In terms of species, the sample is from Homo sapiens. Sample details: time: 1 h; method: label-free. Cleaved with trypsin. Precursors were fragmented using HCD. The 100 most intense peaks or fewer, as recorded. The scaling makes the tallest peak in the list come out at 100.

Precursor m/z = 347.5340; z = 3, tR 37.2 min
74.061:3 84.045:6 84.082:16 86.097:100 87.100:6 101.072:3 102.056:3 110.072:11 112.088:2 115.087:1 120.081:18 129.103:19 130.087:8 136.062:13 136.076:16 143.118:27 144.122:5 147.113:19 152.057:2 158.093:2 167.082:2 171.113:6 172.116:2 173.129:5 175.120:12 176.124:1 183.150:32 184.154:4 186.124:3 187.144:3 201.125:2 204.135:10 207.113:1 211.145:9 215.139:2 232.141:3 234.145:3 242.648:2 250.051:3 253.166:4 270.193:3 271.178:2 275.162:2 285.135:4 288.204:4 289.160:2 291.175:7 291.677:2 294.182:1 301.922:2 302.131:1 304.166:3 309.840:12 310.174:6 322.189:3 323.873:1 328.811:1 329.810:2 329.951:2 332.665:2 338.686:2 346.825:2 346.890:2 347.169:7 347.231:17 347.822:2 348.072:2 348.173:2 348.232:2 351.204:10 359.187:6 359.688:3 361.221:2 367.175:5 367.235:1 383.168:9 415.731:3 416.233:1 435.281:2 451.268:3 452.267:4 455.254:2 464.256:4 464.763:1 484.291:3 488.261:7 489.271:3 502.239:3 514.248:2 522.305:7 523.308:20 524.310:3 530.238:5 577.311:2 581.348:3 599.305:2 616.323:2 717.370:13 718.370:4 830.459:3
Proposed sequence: LPITQHFGK (prob. 0.99)
Elemental formula: C49H77N13O12
Calculated monoisotopic mass: 1039.5815 Da
Precursor mass error: -1.2 ppm
Share of listed intensity explained: 57%
Cleavages seen: 8 of 8
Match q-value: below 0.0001
Source protein: DENN domain-containing protein 1C (DENND1C, Q8IV53)
Location: 497-505
Species: Homo sapiens
Identified fragments:
74.06,y1^2
84.05,Imm-Q-NH3
84.08,Imm-K-NH3
86.10,Imm-L/I
87.10,Imm-L/I+i
101.07,Imm-Q
110.07,Imm-H
120.08,Imm-F
129.10,y1-H2O
130.09,y1-NH3
147.11,y1
183.15,a2
184.15,a2+i
186.12,y2-H2O
187.14,IT-CO internal
204.14,y2
211.15,b2
215.14,IT internal
285.14,HF internal
309.84,y8^3
310.17,y8^3+i
351.20,y3
359.19,y6^2
359.69,y6^2+i
367.18,TQH internal
415.73,y7^2
416.23,y7^2+i
455.25,y8-H2O^2
464.26,y8^2
488.26,y4
577.31,PITQH internal
616.32,y5
717.37,y6
718.37,y6+i
830.46,y7